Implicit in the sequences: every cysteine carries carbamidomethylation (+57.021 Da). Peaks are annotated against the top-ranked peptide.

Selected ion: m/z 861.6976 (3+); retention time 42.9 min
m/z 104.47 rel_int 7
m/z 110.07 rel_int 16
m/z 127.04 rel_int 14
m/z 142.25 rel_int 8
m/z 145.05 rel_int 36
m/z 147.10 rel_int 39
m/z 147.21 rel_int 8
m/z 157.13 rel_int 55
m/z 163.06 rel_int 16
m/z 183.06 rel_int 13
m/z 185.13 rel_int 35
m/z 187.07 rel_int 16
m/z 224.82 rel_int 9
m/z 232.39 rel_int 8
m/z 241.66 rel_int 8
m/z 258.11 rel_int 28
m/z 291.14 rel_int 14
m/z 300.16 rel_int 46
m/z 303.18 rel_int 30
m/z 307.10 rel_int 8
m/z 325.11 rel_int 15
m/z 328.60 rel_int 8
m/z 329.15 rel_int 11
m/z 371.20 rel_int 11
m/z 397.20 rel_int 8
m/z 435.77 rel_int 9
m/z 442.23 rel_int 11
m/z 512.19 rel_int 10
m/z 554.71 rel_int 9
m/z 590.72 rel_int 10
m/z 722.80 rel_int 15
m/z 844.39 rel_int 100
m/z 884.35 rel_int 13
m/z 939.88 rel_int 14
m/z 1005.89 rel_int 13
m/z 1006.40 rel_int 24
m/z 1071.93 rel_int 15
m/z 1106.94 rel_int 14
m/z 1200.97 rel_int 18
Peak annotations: y2 +QR 303.18, y7 844.39, y12²⁺ 722.80, y14²⁺ +HW 884.35, y16²⁺ +DQ 1005.89, y18²⁺ +AM 1106.94, b2 +LA 185.13, b3 +D 300.16, b4 +A 371.20, b5 +A 442.23, y15-NH3²⁺ 939.88, a2 157.13, internal AD 187.07, internal EQ 258.11, internal ADAA 329.15, internal MDQH 512.19, imm. H 110.07, y16²⁺ iso1 1006.40
Sequence: LADAAMDQHWSTHCDPNNSEQR (0.90)
Calculated monoisotopic mass: 2582.0663 Da
Intensity explained: 62%
Backbone bonds with an ion: 9 of 21
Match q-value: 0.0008
From protein: glutathione transferase (CHLRE_17g742450v5, A0A2K3CRT9)
Residues: 94-115
Protein's organism: Chlamydomonas reinhardtii
Neutral mass: 2582.071 Da
Order not fixed by the main ion series: L1-A2, D7-Q8, H9-W10, S11-D15, P16-E20, Q21-R22

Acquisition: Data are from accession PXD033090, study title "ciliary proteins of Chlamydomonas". The sample derives from Chlamydomonas reinhardtii. Sample details: strain: 21gr (CC-1690, mt+); genotype: wild type; material: cilia. The proteins were cleaved with trypsin. MS/MS on Q Exactive HF, fragmentation by HCD.